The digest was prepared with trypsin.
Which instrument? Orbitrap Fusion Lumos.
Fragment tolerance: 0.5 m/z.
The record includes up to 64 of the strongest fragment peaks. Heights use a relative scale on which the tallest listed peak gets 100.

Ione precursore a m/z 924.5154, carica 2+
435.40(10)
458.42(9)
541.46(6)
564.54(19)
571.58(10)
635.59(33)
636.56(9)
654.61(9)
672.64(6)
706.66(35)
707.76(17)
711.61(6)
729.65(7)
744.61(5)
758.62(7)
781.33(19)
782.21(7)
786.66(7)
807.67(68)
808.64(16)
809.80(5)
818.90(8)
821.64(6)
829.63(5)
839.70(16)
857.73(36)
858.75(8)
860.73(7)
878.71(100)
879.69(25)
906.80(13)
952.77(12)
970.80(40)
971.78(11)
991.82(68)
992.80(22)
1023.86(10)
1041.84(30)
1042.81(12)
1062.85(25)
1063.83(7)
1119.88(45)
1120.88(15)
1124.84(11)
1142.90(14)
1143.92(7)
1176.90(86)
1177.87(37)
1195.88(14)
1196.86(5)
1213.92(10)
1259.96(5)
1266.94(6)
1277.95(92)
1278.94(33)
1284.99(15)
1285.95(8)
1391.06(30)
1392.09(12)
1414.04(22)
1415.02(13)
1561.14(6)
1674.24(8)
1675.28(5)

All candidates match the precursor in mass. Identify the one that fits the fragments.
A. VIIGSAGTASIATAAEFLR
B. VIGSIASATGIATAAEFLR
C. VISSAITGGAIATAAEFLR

VISSAITGGAIATAAEFLR (C). Matched b and y ions by option: 19 for A, 19 for B and 27 for C.

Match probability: 0.99
Peak labels: 435.40: y3 +FLR | 564.54: y4 +E | 635.59: y5 +A | 706.66: y6 +A | 807.67: y7 +T | 878.71: y8 +A | 991.82: y9 +I | 1062.85: y10 +A | 1119.88: y11 +G | 1176.90: y12 +G | 1277.95: y13 +T | 1391.06: y14 +I | 818.90: y17++ +SSA | 458.42: b5 | 571.58: b6 +I | 672.64: b7 +T | 729.65: b8 +G | 786.66: b9 +G | 857.73: b10 +A | 970.80: b11 +I | 1041.84: b12 +A | 1142.90: b13 +T | 1213.92: b14 +A | 1284.99: b15 +A | 1414.04: b16 +E | 1561.14: b17 +F | 1674.24: b18 +L | 860.73: y8-H2O | 1259.96: y13-H2O | 654.61: b7-H2O | 711.61: b8-H2O | 839.70: b10-H2O | 952.77: b11-H2O | 1023.86: b12-H2O | 1124.84: b13-H2O | 1195.88: b14-H2O | 1266.94: b15-H2O | 758.62: a9 | 829.63: a10 | 636.56: y5 isotope | 707.76: y6 isotope | 808.64: y7 isotope | 858.75: b10 isotope | 879.69: y8 isotope | 971.78: b11 isotope | 992.80: y9 isotope | 1042.81: b12 isotope | 1063.83: y10 isotope | 1120.88: y11 isotope | 1143.92: b13 isotope | 1177.87: y12 isotope | 1196.86: b14-H2O isotope | 1278.94: y13 isotope | 1285.95: b15 isotope | 1392.09: y14 isotope | 1415.02: b16 isotope | 1675.28: b18 isotope